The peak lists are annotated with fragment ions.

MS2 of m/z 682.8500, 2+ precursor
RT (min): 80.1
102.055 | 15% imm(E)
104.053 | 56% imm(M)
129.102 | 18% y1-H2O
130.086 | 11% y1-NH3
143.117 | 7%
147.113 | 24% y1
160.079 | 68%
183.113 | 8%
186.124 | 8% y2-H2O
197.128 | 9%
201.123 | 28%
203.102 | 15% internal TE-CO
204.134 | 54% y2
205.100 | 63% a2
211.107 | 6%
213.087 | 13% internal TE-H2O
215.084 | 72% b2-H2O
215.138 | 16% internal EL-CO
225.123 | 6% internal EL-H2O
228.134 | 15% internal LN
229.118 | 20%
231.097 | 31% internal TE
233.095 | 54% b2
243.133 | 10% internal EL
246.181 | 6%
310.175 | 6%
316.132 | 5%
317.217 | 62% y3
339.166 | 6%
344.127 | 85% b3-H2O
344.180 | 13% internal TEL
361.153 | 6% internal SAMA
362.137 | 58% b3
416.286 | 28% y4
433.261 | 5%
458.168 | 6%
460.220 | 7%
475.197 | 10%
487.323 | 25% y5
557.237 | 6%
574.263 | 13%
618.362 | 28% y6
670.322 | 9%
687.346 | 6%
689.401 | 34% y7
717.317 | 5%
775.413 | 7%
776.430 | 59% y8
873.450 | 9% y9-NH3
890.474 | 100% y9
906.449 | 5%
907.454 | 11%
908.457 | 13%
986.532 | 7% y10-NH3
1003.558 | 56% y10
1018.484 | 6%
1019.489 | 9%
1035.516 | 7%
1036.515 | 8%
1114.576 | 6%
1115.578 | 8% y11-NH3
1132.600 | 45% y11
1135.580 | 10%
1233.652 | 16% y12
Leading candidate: MTELNSAMAVLGK, very high, 99%
PTMs: none
Chemical formula: C57H101N15O19S2
Intensity explained: 78%
Cleavages seen: 12 of 12
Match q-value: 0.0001
Neutral mass: 1363.685 Da
Order not fixed by the main ion series: none

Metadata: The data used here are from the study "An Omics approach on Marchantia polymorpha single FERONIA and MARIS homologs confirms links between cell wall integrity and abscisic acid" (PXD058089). The sample derives from Marchantia polymorpha. Sample details: run type: fraction series; material: thallus with rhizoids; pooled conditions: Tak-1, Tak-2, Mpfer-1, Mpmri-1; extract: strong cation exchange fractionation; fraction: SCX fraction 6. The sample was digested using trypsin. Setup: Q Exactive Plus, HCD.